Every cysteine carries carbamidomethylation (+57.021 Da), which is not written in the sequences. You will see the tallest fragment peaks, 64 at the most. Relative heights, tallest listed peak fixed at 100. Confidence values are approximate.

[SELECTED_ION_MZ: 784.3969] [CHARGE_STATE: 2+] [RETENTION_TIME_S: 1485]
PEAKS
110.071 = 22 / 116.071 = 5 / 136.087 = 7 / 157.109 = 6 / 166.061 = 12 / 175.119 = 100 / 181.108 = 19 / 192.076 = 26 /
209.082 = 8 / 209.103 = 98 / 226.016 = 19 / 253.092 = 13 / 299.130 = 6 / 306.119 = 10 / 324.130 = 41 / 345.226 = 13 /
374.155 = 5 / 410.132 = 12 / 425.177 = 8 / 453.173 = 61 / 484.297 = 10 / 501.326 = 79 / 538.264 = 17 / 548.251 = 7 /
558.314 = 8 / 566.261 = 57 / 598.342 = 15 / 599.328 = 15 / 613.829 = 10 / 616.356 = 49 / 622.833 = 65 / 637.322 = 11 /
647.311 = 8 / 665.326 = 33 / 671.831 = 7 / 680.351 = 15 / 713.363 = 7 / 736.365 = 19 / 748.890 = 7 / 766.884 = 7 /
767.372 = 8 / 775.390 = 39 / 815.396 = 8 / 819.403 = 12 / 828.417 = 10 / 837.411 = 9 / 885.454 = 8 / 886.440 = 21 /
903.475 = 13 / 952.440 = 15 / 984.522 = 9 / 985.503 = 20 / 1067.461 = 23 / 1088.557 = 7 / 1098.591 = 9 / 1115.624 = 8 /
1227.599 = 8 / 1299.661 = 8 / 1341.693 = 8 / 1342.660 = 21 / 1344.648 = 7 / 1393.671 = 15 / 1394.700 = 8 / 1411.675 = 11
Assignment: AHDEIVATDDGIRR
Estimated probability: 99%
Modifications: none | Chemical formula: C64H106N22O24 | Theoretical neutral mass: 1566.7750 Da | Cleavages seen: 10 of 13 | Order taken from the database: A1-H2, G11-R13
Peak identities:
- 110.071: Imm-H
- 157.109: y1-H2O+
- 175.119: y1+
- 181.108: a2+
- 209.103: b2+
- 253.092: internal-HD
- 306.119: b3-H2O+
- 324.130: b3+
- 425.177: a4+
- 453.173: b4+
- 484.297: y4-NH3+
- 501.326: y4+
- 538.264: a5+
- 548.251: b5-H2O+
- 558.314: y10++
- 566.261: b5+
- 598.342: y5-H2O+
- 599.328: y5-NH3+
- 613.829: y11-H2O++
- 616.356: y5+
- 622.833: y11++
- 647.311: b6-H2O+
- 665.326: b6+
- 671.831: y12-NH3++
- 680.351: y12++
- 713.363: y6-H2O+
- 736.365: b7+
- 775.390: precursor-H2O++
- 815.396: y7-NH3+
- 819.403: b8-H2O+
- 837.411: b8+
- 885.454: y8-H2O+
- 886.440: y8-NH3+
- 903.475: y8+
- 952.440: b9+
- 984.522: y9-H2O+
- 985.503: y9-NH3+
- 1067.461: b10+
- 1098.591: y10-NH3+
- 1115.624: y10+
- 1341.693: y12-H2O+
- 1342.660: y12-NH3+
- 1393.671: b13+

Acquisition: Sample organism: Streptomyces peucetius subsp. caesius. Digestion: trypsin. MS2 spectra: HCD, acquired on Q Exactive HF.